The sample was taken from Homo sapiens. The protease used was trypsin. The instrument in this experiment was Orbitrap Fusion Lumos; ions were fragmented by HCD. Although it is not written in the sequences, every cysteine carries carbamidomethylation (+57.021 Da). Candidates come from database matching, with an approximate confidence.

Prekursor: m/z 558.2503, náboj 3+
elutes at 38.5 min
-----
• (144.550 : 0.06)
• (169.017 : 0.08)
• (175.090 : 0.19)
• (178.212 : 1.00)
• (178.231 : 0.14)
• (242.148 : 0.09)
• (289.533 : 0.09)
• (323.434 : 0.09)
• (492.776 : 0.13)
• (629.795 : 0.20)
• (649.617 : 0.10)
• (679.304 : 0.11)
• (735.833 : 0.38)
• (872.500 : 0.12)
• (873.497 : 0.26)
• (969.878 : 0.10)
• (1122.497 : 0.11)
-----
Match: MAPDHEK[+114.0429]ACIACR
How sure: strong, 90%
Runners-up: none
Modifications: a diglycine remnant of ubiquitin on K7
Formula: C66H109N23O22S3
Monoisotopic mass: 1671.7280 Da
Precursor mass error: +0.7 ppm
Bond coverage: 3 of 12
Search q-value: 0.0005
Protein's organism: Homo sapiens
Identified fragments: 735.833 [y11^2]; 629.795 [y9^2]; 175.090 [a2]; 679.304 [y5]